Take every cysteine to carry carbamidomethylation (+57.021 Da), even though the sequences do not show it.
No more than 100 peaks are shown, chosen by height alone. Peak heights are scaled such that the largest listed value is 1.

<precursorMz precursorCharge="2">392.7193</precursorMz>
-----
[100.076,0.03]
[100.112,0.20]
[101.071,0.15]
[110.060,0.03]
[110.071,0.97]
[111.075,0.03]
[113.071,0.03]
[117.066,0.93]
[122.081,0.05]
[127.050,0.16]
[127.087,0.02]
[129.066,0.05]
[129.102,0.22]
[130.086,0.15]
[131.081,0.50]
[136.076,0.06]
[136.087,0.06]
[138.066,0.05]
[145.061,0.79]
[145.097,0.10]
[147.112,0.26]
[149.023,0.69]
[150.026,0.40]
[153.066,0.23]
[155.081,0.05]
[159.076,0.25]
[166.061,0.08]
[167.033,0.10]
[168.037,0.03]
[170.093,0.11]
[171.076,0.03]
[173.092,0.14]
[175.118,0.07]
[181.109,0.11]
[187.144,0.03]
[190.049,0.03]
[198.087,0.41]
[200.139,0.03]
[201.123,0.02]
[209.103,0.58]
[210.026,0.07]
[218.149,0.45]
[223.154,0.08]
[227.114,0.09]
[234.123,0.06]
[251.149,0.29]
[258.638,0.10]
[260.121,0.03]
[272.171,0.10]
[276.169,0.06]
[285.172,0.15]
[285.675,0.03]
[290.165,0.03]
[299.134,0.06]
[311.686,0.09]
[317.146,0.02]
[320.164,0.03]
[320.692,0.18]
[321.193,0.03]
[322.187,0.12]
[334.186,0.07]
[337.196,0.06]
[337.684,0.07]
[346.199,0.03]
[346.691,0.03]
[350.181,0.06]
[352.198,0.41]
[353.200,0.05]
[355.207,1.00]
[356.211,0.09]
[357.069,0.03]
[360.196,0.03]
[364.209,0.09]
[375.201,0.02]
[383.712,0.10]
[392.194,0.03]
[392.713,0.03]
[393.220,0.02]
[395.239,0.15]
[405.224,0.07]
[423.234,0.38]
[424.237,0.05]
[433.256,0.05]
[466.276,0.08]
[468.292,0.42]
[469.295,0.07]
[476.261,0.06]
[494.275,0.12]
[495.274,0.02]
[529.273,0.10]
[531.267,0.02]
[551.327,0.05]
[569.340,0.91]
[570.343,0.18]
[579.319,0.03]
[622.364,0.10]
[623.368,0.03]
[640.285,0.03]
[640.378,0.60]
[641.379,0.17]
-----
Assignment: GSATLHAK (high)
Monoisotopic mass: 783.4239 Da; Neutral mass: 783.424 Da; Order not fixed by the main ion series: none
Assignments:
110.071  immonium H
111.075  immonium H isotope
117.066  a2
127.050  b2-H2O
129.102  y1-H2O
130.086  y1-NH3
131.081  internal SA-CO
145.061  b2
145.097  internal AT-CO
147.112  y1
155.081  internal AT-H2O
159.076  internal SA
173.092  internal AT
181.109  internal HA-CO
198.087  b3-H2O
200.139  y2-H2O
201.123  y2-NH3
209.103  internal HA
218.149  y2
223.154  internal LH-CO
251.149  internal LH
276.169  y5-H2O 2+
285.172  y5 2+
285.675  y5 2+ isotope
299.134  b4-H2O
311.686  y6-H2O 2+
317.146  b4
320.692  y6 2+
321.193  y6 2+ isotope
322.187  internal LHA
334.186  internal TLH-H2O
337.196  y3-H2O
352.198  internal TLH
353.200  internal TLH isotope
355.207  y3
356.211  y3 isotope
364.209  y7 2+
383.712  prec-H2O 2+
423.234  internal ATLH
424.237  internal ATLH isotope
468.292  y4
469.295  y4 isotope
551.327  y5-H2O
569.340  y5
570.343  y5 isotope
622.364  y6-H2O
623.368  y6-H2O isotope
640.378  y6
641.379  y6 isotope

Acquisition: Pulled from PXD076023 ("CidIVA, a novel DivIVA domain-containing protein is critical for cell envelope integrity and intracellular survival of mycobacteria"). Conditions of this sample: organism: Mycobacterium smegmatis; material: cell lysate immunoprecipitate; treatment: anti-FLAG pull-down; time: 12 h growth. Digestion protease: trypsin. Acquisition details: instrument orbitrap, fragmentation HCD.